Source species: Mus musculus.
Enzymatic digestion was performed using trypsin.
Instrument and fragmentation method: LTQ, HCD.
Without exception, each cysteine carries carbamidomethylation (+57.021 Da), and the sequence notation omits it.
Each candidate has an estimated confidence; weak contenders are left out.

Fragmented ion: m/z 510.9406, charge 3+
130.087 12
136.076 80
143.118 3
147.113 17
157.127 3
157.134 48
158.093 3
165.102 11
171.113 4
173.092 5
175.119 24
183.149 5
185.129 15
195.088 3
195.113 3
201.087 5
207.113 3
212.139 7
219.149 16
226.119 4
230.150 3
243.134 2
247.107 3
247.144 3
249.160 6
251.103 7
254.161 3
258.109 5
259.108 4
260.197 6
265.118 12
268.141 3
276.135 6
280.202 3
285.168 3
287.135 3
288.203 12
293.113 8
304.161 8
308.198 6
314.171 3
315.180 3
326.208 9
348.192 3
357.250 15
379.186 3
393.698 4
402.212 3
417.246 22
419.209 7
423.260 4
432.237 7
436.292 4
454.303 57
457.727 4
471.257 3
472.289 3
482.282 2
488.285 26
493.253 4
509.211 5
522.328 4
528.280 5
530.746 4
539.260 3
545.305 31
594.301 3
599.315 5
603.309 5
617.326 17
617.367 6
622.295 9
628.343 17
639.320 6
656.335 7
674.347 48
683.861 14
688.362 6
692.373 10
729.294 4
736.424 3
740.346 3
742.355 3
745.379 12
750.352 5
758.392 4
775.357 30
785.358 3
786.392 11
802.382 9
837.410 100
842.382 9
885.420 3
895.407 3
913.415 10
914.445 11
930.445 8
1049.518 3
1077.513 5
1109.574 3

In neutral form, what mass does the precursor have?
Taking the proton mass 1.00728 off the m/z and then multiplying by 3 gives 1529.800 Da.

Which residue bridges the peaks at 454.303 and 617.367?
Delta = 163.064; match: tyrosine (Y) (residue mass 163.063).

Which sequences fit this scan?
FQRPQEQYPPLK - 99%

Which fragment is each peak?
y1-17 = 130.087 | imm. Y = 136.076 | y1 = 147.113 | b2-17 = 259.108 | y2 = 260.197 | b2 = 276.135 | int PPL = 308.198 | y3 = 357.250 | b6^2 = 393.698 | b3 = 432.237 | y4-18 = 436.292 | y4 = 454.303 | b7^2 = 457.727 | int YPPL = 471.257 | y8-17^2 = 493.253 | b8-17^2 = 530.746 | b8^2 = 539.260 | y5 = 617.367 | y10^2 = 628.343 | y11^2 = 692.373 | a6 = 758.392 | b6 = 786.392 | b7 = 914.445 | a8 = 1049.518 | b8 = 1077.513
Probable co-eluting peptide: IGGHGAEYGAEALER (3+, m/z 510.58): b2 = 171.113 | y1 = 175.119 | y2 = 304.161 | y3 = 417.246 | y4 = 488.285 | y5 = 617.326 | b7 = 622.295 | y6 = 688.362 | y7 = 745.379 | b8 = 785.358 | b9 = 842.382 | b10 = 913.415